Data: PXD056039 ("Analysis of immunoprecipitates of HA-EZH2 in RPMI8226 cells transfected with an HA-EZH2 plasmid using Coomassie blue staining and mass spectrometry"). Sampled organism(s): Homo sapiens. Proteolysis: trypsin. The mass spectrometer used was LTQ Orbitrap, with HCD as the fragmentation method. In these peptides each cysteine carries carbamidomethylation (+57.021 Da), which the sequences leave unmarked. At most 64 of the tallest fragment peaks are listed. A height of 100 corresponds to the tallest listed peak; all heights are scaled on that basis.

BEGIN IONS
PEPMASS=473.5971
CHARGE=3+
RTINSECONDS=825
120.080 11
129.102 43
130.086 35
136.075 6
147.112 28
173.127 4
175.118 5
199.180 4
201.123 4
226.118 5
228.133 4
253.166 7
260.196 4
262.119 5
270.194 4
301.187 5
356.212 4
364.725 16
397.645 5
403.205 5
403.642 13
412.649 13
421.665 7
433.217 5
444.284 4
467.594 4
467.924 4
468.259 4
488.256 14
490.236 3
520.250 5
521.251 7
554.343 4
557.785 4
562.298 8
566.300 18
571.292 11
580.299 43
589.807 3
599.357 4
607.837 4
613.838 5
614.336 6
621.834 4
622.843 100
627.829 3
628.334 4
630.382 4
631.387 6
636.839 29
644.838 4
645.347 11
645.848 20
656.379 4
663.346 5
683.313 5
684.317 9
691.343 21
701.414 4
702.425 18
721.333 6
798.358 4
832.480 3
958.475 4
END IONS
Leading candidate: IRYEEQRPSLK (near certain, 99%)
Chemical formula: C62H103N19O19
Mass error: +1.2 ppm
Explained intensity: 50%
Bonds covered: 6 of 10
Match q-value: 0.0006
Source protein: Nexilin (NEXN, Q0ZGT2)
Precursor neutral mass: 1417.769 Da
Order not fixed by the main ion series: I1-R2, Y3-E4, Q6-R7, P8-S9
Peak assignments: y(1)-18 (129.102); y(1)-17 (130.086); imm(Y) (136.075); y(1) (147.112); internal-SL-28 (173.127); internal-SL (201.123); b(2)-17 (253.166); y(2) (260.196); b(2) (270.194); y(6)-17^2 (356.212); y(6)^2 (364.725); y(4) (444.284); prec-18^3 (467.594); prec-17^3 (467.924); prec-17^3 isotope (468.259); b(7)^2 (488.256); b(4) (562.298); y(9)-18^2 (566.300); b(9)-18^2 (571.292); b(9)^2 (580.299); b(10)-18^2 (627.829); b(10)-17^2 (628.334); b(10)^2 (636.839); y(10)-17^2 (644.838); a(5) (663.346); b(5) (691.343); b(7)-17 (958.475)